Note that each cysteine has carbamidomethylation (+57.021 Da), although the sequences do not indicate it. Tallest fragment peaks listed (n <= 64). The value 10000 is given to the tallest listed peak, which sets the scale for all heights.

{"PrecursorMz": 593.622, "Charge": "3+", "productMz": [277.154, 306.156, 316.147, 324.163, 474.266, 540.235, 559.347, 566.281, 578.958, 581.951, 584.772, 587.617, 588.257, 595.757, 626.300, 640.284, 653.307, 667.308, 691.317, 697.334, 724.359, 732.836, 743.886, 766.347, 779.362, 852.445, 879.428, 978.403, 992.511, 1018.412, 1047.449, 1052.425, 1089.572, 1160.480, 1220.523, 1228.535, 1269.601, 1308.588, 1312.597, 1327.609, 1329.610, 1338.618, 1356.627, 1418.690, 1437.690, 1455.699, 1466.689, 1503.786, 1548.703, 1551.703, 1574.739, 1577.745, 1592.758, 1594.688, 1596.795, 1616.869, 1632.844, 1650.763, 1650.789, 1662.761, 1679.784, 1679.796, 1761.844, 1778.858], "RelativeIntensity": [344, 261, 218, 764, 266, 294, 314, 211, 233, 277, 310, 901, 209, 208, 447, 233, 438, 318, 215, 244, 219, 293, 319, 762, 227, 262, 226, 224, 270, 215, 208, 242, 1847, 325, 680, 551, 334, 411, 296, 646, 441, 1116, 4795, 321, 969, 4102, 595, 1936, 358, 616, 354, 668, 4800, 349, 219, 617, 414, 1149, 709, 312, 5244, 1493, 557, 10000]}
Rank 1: no peptide assigned
Measured neutral mass: 1777.844 Da

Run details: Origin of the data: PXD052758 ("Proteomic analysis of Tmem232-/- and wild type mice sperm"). In terms of species, the sample is from Mus musculus. Sample conditions: material: sperm from caudal epididymis; time: 8 weeks old; multiplexed genotypes: Tmem232 knockout and wild type. Digested with trypsin. Spectra were acquired on timsTOF Pro. Multiply charged fragments may be listed at their singly charged m/z, since the data were charge-deconvoluted.